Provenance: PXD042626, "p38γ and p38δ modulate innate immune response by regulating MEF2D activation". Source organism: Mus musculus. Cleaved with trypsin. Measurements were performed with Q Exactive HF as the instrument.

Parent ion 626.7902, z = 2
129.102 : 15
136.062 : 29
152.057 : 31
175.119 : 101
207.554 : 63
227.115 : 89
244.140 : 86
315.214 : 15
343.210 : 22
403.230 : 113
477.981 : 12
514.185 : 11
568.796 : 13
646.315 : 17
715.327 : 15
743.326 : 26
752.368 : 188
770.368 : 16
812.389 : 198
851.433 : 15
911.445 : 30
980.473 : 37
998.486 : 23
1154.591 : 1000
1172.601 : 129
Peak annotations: 175.119: y1, 403.230: y3, 646.315: y6, 244.140: b2, 343.210: b3, 812.389: y8-H3PO4, 227.115: b2-NH3, 752.368: b8-H3PO4, 851.433: b9-H3PO4, 980.473: b10-H3PO4, 315.214: a3
Best match: SRVPS[+79.9663]AGDVER
Confidence: 99%
Not ruled out: none
Formula: C47H82N17O21P; Monoisotopic mass: 1251.5609 Da; Error: +4.0 ppm; Bonds covered: 5 of 10; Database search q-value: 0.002; Protein: Mitochondrial import receptor subunit TOM34 (Tomm34, Q9CYG7); Location: 182-192; Protein's organism: Mus musculus; Neutral mass: 1251.566 Da; Order not shown by the fragments: S1-R2, P4-S5, A6-D8, V9-E10